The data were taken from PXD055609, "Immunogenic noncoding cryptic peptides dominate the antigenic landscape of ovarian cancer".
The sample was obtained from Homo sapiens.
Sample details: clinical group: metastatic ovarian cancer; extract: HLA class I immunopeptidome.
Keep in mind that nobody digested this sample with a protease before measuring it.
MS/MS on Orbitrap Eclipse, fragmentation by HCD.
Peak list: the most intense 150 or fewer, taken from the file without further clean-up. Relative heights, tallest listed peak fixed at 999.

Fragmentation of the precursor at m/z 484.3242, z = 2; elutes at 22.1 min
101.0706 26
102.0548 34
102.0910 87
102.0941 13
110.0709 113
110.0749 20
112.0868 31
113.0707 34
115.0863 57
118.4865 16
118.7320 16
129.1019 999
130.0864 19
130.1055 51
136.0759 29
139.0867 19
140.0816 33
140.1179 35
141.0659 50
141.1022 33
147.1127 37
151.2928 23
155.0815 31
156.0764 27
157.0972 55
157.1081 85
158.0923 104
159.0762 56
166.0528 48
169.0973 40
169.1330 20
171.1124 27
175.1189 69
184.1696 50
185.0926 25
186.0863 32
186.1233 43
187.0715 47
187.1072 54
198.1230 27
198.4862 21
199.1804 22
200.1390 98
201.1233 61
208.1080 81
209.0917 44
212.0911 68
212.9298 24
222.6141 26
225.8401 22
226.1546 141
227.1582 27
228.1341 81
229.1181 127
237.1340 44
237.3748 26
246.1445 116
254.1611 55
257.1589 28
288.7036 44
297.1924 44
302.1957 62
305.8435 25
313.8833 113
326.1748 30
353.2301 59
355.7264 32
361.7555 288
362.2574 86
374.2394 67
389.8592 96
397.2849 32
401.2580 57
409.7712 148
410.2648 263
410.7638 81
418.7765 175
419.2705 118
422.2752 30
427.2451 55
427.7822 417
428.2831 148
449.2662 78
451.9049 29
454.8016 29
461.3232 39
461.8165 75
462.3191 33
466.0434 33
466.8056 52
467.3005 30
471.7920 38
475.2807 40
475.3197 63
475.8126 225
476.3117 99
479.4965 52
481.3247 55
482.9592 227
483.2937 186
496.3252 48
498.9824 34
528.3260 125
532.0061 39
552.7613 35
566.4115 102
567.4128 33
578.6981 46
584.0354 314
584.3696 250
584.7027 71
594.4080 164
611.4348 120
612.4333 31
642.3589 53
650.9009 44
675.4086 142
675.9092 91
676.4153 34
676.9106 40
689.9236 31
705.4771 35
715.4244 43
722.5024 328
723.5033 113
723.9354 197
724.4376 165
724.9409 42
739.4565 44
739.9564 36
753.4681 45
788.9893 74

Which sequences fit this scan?
RPVKLKNL
ID confidence: 0.99

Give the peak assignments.
246.1445 y2
374.2394 y3
254.1611 b2
353.2301 b3
481.3247 b4
594.4080 b5
722.5024 b6
361.7555 b6++
418.7765 b7++
228.1341 y2-H2O
229.1181 y2-NH3
237.1340 b2-NH3
288.7036 b5-H2O++
705.4771 b6-NH3
409.7712 b7-H2O++
410.2648 b7-NH3++
566.4115 a5
475.3197 p-H2O++
475.8126 p-NH3++
112.0868 immonium R-NH3
362.2574 b6++ isotope
410.7638 b7-NH3++ isotope
476.3117 p-NH3++ isotope
567.4128 a5 isotope
723.5033 b6 isotope

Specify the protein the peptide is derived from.
2'-5'-oligoadenylate synthase 3 (OAS3, Q9Y6K5), residues 594 to 601.

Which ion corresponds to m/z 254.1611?
The peak at m/z 254.1611 is assigned to b2, which represents the first 2 residues (RP), charge 1+.

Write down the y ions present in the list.
y2 and y3.

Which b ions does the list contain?
b2, b3, b4, b5, b6 and b7.